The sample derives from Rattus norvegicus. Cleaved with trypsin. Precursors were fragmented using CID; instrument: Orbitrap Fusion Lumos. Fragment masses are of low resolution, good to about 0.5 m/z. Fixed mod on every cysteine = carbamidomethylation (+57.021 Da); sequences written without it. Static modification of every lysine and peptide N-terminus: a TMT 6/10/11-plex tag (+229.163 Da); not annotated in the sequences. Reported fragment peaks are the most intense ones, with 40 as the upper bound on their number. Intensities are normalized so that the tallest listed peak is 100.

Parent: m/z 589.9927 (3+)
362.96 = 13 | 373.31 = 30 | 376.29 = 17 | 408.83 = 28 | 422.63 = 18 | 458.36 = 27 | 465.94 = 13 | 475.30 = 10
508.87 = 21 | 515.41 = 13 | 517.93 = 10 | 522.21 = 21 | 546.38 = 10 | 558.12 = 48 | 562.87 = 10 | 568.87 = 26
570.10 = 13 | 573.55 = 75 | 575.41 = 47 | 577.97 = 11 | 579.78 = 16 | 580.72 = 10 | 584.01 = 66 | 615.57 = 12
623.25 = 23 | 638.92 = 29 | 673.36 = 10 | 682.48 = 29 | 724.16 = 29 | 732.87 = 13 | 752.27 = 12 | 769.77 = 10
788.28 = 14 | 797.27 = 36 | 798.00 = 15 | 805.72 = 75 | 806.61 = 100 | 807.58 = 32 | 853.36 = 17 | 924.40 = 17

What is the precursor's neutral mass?
1766.956 Da, obtained as 3 × (m/z − 1.00728).

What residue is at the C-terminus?
Arginine (R)

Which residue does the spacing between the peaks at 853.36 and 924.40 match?
The step is 71.04; alanine (A) has residue mass 71.04 and matches it.

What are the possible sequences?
{"KGTVATEMSTER": 0.99}

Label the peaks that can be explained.
mz,ion
573.55,b(7)²⁺
584.01,p-H2O³⁺
797.27,b(11)²⁺
373.31,b(3)²⁺
638.92,b(8)²⁺
682.48,b(9)²⁺
458.36,b(5)²⁺
623.25,y(5)
508.87,b(6)²⁺
853.36,y(7)
924.40,y(8)
732.87,b(10)²⁺
752.27,y(6)
562.87,y(10)²⁺